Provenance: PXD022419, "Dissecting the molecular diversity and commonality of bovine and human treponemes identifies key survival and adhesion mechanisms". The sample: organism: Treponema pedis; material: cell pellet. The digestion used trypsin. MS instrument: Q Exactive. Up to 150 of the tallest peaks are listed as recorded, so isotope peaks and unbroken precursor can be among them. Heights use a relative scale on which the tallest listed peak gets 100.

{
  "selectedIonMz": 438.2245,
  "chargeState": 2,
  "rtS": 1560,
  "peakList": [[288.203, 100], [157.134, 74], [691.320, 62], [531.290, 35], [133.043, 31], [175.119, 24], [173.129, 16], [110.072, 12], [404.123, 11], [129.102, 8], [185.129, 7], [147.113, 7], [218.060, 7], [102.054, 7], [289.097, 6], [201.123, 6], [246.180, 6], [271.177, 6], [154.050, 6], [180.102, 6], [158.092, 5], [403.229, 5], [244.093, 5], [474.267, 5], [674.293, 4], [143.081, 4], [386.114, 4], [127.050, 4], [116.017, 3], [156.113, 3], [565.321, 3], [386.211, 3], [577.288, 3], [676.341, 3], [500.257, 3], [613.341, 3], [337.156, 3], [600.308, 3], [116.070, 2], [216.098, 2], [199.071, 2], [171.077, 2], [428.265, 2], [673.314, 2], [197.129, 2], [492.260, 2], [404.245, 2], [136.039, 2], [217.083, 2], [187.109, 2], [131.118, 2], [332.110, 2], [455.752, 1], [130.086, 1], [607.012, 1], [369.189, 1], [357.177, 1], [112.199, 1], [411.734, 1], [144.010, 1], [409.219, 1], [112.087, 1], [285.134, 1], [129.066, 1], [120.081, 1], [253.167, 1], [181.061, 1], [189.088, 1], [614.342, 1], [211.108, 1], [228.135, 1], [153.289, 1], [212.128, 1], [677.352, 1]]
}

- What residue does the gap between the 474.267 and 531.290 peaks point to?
  Observed difference: 57.023. Matching residue: glycine (G). Residue mass: 57.021.

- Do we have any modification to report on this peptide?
  Yes. On the peptide: carbamidomethylation on C3.

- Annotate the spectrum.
  175.119 y1 | 288.203 y2 | 403.229 y3 | 474.267 y4 | 531.290 y5 | 691.320 y6 | 185.129 b2 | 158.092 y1-NH3 | 271.177 y2-NH3 | 673.314 y6-H2O | 674.293 y6-NH3 | 337.156 y6-H2O^2+ | 157.134 a2 | 129.066 int GA | 218.060 int C(cam)G | 244.093 int GAD | 289.097 int C(cam)GA | 357.177 int GADL | 404.123 int C(cam)GAD | 112.087 immonium R-NH3 | 133.043 immonium C(cam)

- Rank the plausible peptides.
  1) AIC(cam)GADLR | high, 99%

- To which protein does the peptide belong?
  Ion-translocating oxidoreductase complex subunit D (nqrB, S5ZM51, Treponema pedis), residues 69 to 76.

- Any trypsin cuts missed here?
  None.

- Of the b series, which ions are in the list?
  b2.

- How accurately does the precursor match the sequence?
  Referenced to the computed m/z of 438.2238, the error is +1.6 ppm.